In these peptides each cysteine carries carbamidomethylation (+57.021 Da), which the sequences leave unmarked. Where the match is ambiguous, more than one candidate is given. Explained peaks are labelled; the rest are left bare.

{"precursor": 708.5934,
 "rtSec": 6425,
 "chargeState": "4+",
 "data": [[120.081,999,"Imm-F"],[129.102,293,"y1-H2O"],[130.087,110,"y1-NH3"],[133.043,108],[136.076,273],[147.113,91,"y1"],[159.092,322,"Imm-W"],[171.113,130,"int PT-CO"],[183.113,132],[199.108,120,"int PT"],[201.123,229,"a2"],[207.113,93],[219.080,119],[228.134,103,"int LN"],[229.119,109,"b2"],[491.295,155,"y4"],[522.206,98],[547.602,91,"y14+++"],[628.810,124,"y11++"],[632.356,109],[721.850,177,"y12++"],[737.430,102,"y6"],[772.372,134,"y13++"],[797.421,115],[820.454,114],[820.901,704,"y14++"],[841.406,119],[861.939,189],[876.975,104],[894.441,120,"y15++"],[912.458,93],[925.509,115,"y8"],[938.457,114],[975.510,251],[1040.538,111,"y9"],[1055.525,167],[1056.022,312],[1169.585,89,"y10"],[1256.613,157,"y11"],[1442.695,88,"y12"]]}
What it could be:
1. EVLNDTWVSFPTWSEDSTFVTSRK	firm
Modified residues: none
Calculated monoisotopic mass: 2830.3450 Da
Precursor mass error: -0.2 ppm
Bonds covered: 12 of 23
Observed mass: 2830.344 Da
Order taken from the database: E1-V2, L3-S9, S17-T18, F19-V20, T21-R23

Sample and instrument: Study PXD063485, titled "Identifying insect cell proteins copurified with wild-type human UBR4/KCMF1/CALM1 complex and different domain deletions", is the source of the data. This one is from Trichoplusia ni. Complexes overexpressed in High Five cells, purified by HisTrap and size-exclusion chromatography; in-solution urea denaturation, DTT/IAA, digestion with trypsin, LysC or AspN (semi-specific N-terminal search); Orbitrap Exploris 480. Recorded for this sample: strain: High Five cells; material: purified recombinant human UBR4/KCMF1/CALM1 complex with copurified insect proteins; extract: HisTrap affinity and size-exclusion purification. Proteolysis was carried out with trypsin. Fragmentation: HCD; instrument: Orbitrap Exploris 480.